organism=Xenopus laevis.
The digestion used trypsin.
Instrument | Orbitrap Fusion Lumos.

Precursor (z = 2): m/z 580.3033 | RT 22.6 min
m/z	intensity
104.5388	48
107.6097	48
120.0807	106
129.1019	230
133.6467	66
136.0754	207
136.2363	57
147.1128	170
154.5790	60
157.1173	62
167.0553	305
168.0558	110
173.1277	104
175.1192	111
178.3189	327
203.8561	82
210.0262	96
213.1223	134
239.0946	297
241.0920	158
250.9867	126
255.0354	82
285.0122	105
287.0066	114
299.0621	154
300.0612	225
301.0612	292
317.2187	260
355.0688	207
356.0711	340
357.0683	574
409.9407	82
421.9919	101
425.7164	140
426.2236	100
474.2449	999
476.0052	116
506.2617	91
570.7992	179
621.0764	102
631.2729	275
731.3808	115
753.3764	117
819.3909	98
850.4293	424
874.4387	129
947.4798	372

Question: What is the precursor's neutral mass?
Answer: Multiplying (m/z − 1.00728) by 2 gives a neutral mass of 1158.592 Da.

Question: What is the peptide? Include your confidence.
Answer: [Acetyl]-AVPPSYADLGK
Confidence: 99%

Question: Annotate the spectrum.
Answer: y1-H2O at 129.1019; immonium Y at 136.0754; y1 at 147.1128; b2 at 213.1223; y3 at 317.2187; y8^2 at 425.7164; y9^2 at 474.2449; internal PPSYAD at 631.2729; y7 at 753.3764; y8 at 850.4293; y9 at 947.4798